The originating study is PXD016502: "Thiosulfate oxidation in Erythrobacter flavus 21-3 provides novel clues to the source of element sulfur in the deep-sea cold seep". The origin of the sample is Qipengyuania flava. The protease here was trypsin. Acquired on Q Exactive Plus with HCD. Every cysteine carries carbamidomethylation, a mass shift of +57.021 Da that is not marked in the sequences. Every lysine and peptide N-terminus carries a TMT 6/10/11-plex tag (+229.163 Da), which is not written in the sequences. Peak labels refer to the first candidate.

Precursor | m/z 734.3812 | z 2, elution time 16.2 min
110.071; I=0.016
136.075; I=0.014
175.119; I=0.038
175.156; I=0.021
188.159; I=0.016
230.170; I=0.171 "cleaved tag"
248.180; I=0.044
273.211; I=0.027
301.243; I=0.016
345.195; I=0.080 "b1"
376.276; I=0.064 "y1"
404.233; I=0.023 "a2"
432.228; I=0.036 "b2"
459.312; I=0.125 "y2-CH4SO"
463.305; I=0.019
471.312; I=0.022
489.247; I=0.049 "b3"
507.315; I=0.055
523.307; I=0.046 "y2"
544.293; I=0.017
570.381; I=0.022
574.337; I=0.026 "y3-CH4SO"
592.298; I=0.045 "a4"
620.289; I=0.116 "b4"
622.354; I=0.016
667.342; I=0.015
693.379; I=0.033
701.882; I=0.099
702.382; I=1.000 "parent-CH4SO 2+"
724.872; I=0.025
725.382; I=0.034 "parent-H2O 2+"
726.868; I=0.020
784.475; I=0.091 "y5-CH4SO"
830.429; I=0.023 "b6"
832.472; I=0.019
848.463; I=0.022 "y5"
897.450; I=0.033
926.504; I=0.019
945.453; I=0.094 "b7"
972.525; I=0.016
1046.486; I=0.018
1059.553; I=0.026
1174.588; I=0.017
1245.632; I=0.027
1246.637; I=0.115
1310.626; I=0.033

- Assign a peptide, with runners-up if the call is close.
  1) DSGMPLDM(+15.99)K: 99%

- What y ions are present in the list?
  y1, y2 and y5.

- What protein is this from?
  Phage shock protein B (D0Y83_14350, A0A5P6NFN5), residues 89 to 97.

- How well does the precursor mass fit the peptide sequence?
  m/z (calc) = 734.3830; error = -2.5 ppm.